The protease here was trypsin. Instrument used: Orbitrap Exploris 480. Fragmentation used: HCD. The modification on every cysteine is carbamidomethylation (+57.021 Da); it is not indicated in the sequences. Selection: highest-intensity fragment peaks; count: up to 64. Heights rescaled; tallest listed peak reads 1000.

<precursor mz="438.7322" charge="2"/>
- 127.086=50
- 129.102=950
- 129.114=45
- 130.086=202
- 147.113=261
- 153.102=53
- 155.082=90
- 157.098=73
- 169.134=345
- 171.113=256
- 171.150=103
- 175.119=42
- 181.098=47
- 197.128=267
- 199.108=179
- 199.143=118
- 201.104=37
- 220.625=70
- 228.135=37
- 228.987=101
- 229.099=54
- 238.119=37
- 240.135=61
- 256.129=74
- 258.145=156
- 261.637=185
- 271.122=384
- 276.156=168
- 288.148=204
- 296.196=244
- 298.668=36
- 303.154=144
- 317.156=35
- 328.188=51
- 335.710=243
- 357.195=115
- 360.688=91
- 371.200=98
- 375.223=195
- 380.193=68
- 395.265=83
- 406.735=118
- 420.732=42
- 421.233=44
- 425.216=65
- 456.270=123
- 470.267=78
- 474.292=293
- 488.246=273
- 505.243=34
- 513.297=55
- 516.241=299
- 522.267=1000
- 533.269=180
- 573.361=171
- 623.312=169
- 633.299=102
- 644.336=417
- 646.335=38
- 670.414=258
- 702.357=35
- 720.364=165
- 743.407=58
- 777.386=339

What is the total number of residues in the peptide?
Residue count: 8.

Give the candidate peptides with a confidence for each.
1. VGPTPYSR: 0.98

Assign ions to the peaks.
{"522.27": "y4", "129.10": "a2", "777.39": "y7", "261.64": "y4++", "623.31": "y5", "720.36": "y6", "303.15": "y5-H2O++", "360.69": "y6++", "256.13": "internal GPT", "157.10": "b2", "380.19": "y7-H2O++", "425.22": "y3", "129.11": "R immonium", "175.12": "y1", "238.12": "internal GPT-H2O", "702.36": "b7", "505.24": "y4-NH3"}

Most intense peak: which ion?
The signal at m/z 522.267 corresponds to y4, namely the last 4 residues (PYSR), charge 1+.

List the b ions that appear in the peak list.
b2 and b7.

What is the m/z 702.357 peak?
For m/z 702.357, the assignment is b7: the first 7 residues (VGPTPYS), charge 1+.